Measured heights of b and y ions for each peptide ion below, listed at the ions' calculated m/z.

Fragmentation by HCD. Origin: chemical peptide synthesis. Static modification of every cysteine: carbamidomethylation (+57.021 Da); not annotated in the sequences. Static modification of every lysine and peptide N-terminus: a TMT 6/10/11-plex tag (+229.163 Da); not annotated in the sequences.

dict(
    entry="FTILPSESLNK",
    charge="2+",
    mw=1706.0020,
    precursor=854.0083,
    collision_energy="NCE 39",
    ions=[(376.276, 32, "y1"), (377.239, 50, "b1"), (478.286, 100, "b2"), (490.319, 31, "y2"), (502.285, 3, "y7^2+"), (558.827, 1, "y8^2+"), (591.370, 94, "b3"), (603.403, 10, "y3"), (690.435, 25, "y4"), (704.454, 72, "b4"), (819.477, 7, "y5"), (888.539, 4, "b6"), (906.509, 8, "y6"), (1003.562, 88, "y7"), (1017.582, 4, "b7"), (1104.614, 4, "b8"), (1116.646, 19, "y8"), (1217.698, 2, "b9"), (1229.730, 6, "y9"), (1330.778, 9, "y10")]
)

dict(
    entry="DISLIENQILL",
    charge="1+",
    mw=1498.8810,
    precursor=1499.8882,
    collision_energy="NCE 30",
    ions=[(345.197, 9, "b1"), (458.281, 12, "b2"), (545.313, 12, "b3"), (658.397, 41, "b4"), (771.481, 61, "b5"), (900.524, 54, "b6"), (1014.567, 31, "b7"), (1142.625, 84, "b8"), (1255.710, 100, "b9"), (1368.794, 62, "b10")]
)

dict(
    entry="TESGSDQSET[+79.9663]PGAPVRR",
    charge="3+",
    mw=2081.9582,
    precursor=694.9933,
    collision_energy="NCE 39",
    ions=[(175.119, 24, "y1"), (264.174, 14, "y4^2+"), (299.693, 6, "y5^2+"), (328.204, 3, "y6^2+"), (331.220, 6, "y2"), (376.730, 100, "y7^2+"), (460.260, 10, "b2"), (527.341, 6, "y4"), (547.292, 7, "b3"), (598.378, 2, "y5"), (604.314, 8, "b4"), (655.400, 4, "y6"), (691.346, 11, "b5"), (752.453, 9, "y7"), (806.373, 38, "b6"), (934.432, 9, "b7"), (954.931, 1, "b16^2+"), (1021.464, 6, "b8"), (1150.506, 4, "b9")]
)